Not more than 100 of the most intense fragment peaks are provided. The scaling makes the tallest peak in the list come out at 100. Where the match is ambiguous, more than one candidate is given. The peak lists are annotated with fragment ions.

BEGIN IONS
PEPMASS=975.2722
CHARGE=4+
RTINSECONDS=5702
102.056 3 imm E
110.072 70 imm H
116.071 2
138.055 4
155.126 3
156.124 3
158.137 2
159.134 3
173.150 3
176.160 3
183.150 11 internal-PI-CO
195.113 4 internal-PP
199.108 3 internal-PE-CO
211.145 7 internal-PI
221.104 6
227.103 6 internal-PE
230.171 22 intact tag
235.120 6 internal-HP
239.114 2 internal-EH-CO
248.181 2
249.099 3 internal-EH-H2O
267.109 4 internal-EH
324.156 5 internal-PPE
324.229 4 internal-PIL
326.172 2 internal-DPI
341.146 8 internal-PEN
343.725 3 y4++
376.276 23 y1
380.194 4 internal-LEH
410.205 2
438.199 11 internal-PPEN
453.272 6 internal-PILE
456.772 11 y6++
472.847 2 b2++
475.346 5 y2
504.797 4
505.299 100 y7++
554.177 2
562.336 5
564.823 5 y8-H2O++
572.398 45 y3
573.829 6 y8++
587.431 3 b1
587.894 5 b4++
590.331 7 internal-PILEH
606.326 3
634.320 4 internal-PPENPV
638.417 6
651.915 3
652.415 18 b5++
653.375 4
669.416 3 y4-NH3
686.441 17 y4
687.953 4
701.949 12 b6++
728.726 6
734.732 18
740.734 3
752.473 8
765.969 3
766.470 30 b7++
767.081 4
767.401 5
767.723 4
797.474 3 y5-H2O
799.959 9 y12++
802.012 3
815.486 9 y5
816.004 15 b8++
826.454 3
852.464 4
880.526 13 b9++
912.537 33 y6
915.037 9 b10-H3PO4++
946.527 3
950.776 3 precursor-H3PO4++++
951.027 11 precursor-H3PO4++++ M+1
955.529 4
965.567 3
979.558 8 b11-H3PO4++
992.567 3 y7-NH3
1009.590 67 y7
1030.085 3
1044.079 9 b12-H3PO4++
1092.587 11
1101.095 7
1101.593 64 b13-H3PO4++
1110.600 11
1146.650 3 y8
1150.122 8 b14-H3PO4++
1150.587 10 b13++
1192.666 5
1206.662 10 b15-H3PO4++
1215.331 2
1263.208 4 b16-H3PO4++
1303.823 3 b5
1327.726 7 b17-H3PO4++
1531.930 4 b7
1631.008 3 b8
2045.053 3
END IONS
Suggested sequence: [TMT6plex]-K[TMT6plex]K[TMT6plex]TEEVEVES[Phospho]EEDPILEHPPENPVK[TMT6plex] (0.99)
Modified residues: a TMT 6/10/11-plex tag on the N-terminus, a TMT 6/10/11-plex tag on K1, a TMT 6/10/11-plex tag on K2, phosphorylation on S10 and a TMT 6/10/11-plex tag on K25
Chemical formula: C158[13C]16H282N35[15N]4O58P
Matched intensity: 82%
Backbone bonds with an ion: 17 of 24
Protein: Protein IMPACT (Impact, O55091)
Neutral mass: 3897.060 Da
Order taken from the database: T3-E4, S10-D13, P14-E17

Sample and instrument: The sample analysed here came from Mus musculus. Experimental condition: method: TMT labelled, phosphopeptide enrichment, LC-MS/MS. Protein digestion was performed with trypsin. Ion dissociation was performed by HCD.